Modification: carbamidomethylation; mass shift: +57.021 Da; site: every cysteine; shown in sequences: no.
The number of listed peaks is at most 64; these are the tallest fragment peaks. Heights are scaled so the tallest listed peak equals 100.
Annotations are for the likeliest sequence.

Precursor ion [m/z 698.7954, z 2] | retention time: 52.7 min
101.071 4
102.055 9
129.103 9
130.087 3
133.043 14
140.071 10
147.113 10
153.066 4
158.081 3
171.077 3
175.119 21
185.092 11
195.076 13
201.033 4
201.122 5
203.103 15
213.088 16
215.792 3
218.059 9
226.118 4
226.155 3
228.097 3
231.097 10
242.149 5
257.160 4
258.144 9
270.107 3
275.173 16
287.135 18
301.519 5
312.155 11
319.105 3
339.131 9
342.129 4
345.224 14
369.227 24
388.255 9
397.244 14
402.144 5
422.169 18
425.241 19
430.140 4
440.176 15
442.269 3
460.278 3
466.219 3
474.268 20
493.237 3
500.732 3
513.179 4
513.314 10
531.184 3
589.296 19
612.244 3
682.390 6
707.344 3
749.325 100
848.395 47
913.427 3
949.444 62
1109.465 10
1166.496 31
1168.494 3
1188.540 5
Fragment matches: [(175.12, "y1 +R"), (345.22, "y3 +GL"), (474.27, "y4 +E"), (589.30, "y5 +D"), (749.33, "y6 +C"), (848.40, "y7 +V"), (949.44, "y8 +T"), (1109.47, "y9 +C"), (1166.50, "y10 +G"), (231.10, "b2 +ET"), (466.22, "y8-H2O^2"), (213.09, "b2-H2O"), (270.11, "b3-H2O"), (430.14, "b4-H2O"), (531.18, "b5-H2O"), (102.06, "a1"), (203.10, "a2"), (201.12, "internal TV"), (218.06, "internal GC"), (133.04, "C(cam) immonium")]
Best hit: ETGCTVCDEGLR
Posterior probability: 0.99
Mods: only the fixed ones | Molecular formula: C53H89N17O23S2 | Calculated monoisotopic mass: 1395.5759 Da | Precursor error: +0.3 ppm | Bond coverage: 9 of 11 | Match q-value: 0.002 | Measured neutral mass: 1395.576 Da | Cleavage: one end was not made by the enzyme | Stretches of unproven order: E1-T2, G10-L11

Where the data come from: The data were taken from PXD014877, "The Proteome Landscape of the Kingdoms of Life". The sample: organism: Gallus gallus; fraction: high-pH fraction 7. Digestion of the proteins employed trypsin. How were the spectra acquired? On Q Exactive, using HCD.